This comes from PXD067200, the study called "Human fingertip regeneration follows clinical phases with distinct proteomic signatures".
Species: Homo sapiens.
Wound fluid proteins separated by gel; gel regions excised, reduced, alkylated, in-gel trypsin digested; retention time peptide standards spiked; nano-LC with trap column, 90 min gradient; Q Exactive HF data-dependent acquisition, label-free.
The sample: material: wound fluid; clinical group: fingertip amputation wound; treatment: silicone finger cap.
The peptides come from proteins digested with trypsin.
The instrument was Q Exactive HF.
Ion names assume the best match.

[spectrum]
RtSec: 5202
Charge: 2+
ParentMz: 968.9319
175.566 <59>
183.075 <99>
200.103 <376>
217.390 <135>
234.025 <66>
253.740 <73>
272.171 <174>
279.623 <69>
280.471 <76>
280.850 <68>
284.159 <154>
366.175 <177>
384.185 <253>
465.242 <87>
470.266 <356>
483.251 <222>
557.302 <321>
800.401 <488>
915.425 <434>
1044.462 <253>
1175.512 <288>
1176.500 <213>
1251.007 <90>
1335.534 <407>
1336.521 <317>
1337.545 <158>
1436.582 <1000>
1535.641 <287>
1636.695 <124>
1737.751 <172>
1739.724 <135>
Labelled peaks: 272.171 (y2 +PR), 470.266 (y4 +PT), 557.302 (y5 +S), 800.401 (y7 +GW), 915.425 (y8 +N[Deamidated]), 1044.462 (y9 +E), 1175.512 (y10 +M), 1335.534 (y11 +C[Carbamidomethyl]), 1436.582 (y12 +T), 1535.641 (y13 +V), 1636.695 (y14 +T), 1737.751 (y15 +T), 200.103 (b2 +AQ), 183.075 (b2-NH3), 384.185 (b4-H2O), 483.251 (b5-H2O)
Hits: {"AQTTVTC[Carbamidomethyl]MEN[Deamidated]GWSPTPR": "secure"}
Modifications: carbamidomethylation on C7 and deamidation on N10
Theoretical neutral mass: 1935.8455 Da
Matched intensity: 74%
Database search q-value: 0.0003
Organism: Homo sapiens
Precursor neutral mass: 1935.849 Da
Order taken from the database: A1-Q2, G11-W12, P14-T15, P16-R17